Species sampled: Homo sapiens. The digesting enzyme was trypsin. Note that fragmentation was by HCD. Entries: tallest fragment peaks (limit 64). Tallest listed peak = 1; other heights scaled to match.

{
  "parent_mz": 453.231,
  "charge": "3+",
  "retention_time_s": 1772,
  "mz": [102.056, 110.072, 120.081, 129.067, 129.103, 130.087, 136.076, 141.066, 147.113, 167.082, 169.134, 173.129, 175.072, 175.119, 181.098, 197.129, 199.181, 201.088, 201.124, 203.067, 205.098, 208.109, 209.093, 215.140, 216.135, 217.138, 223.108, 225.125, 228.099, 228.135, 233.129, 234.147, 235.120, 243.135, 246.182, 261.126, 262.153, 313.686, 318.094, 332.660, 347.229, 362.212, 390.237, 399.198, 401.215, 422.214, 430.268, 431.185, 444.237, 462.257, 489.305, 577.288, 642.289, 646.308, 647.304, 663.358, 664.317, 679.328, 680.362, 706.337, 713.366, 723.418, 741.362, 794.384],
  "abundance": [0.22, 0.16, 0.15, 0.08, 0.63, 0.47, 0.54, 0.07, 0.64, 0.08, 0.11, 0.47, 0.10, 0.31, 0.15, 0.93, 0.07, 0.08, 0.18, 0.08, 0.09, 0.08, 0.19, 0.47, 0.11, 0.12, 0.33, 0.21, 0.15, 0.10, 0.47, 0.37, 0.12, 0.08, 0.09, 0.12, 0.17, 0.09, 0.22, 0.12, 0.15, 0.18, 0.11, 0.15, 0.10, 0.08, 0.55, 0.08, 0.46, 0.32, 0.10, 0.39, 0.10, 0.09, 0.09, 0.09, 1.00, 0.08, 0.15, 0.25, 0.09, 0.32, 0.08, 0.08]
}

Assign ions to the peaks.
102.06 imm E
110.07 imm H
129.10 y1-H2O
130.09 y1-NH3
136.08 imm Y
147.11 y1
233.13 a2
246.18 y2
261.13 b2
313.69 y6²⁺
362.21 y7²⁺
390.24 y4
462.26 y9²⁺
489.31 y5
723.42 y7

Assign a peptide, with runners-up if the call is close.
PYSSAEPHVSGVK
Conf.: 0.99

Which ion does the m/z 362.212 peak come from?
The annotation at m/z 362.212 is y7²⁺, which stands for the last 7 residues (PHVSGVK), charge 2+.

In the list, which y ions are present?
y1, y2, y4, y5, y6, y7 and y9.